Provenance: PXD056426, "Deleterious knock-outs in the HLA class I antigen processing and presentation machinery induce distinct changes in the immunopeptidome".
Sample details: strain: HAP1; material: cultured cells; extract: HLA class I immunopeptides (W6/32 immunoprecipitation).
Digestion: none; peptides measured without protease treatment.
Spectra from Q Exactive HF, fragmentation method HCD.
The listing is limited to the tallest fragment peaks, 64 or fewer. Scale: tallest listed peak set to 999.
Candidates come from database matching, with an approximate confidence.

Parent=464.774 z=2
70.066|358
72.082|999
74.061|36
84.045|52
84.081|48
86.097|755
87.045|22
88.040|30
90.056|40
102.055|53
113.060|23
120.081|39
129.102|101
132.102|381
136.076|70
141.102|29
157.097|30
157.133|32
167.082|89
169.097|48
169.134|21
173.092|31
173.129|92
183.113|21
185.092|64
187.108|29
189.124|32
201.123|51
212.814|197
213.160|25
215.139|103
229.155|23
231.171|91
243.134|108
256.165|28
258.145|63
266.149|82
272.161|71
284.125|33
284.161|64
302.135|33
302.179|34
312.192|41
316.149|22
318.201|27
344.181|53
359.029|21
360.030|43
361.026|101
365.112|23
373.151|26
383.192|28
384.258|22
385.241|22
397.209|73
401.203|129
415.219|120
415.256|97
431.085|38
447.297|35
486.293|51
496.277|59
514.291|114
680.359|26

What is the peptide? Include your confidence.
IETAVPSVL
Conf.: confident

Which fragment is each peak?
70.066 immonium P, 72.082 immonium V, 74.061 immonium T, 84.045 immonium E-H2O, 86.097 immonium L/I, 102.055 immonium E, 132.102 y1, 157.097 PS-CO internal, 167.082 PS-H2O internal, 169.097 SV-H2O internal, 173.092 TA internal, 185.092 PS internal, 187.108 SV internal, 213.160 y2-H2O, 215.139 a2, 231.171 y2, 243.134 b2, 266.149 VPS-H2O internal, 272.161 TAV internal, 284.125 ETA-H2O internal, 284.161 VPS internal, 302.135 ETA internal, 318.201 y3, 344.181 b3, 397.209 b4-H2O, 401.203 ETAV internal, 415.219 b4, 415.256 y4, 486.293 a5, 496.277 b5-H2O, 514.291 b5, 680.359 b7-H2O

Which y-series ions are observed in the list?
y1, y2, y3 and y4.